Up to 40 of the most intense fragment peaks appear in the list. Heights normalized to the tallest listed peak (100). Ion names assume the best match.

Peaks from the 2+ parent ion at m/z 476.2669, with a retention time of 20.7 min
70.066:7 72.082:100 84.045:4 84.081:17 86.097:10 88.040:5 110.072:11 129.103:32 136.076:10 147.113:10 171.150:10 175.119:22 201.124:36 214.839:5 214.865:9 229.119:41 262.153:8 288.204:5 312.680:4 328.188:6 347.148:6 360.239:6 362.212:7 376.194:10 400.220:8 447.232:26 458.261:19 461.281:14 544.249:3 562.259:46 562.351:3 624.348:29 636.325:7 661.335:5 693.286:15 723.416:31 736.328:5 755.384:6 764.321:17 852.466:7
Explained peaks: imm. V at 72.082, imm. E-H2O at 84.045, imm. K-NH3 at 84.081, imm. Y at 136.076, y1 at 175.119, a2 at 201.124, b2 at 229.119, y5++ at 312.680, b3 at 328.188, y3 at 360.239, y6++ at 362.212, y4 at 461.281, y5 at 624.348, y6 at 723.416, y7 at 852.466
Interpretation: VEVYTGKR
How sure: 99%
PTMs: none | Explained intensity: 54% | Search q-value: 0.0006 | Taxon: Plasmodium falciparum | Precursor neutral mass: 950.519 Da | Order taken from the database: G6-K7

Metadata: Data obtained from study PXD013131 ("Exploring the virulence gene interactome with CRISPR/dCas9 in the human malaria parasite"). The sample under study is from Plasmodium falciparum 3D7. Sample conditions: strain: 3D7. Enzymatic digestion was performed using trypsin. Instrument: Q Exactive HF-X (fragmentation by HCD).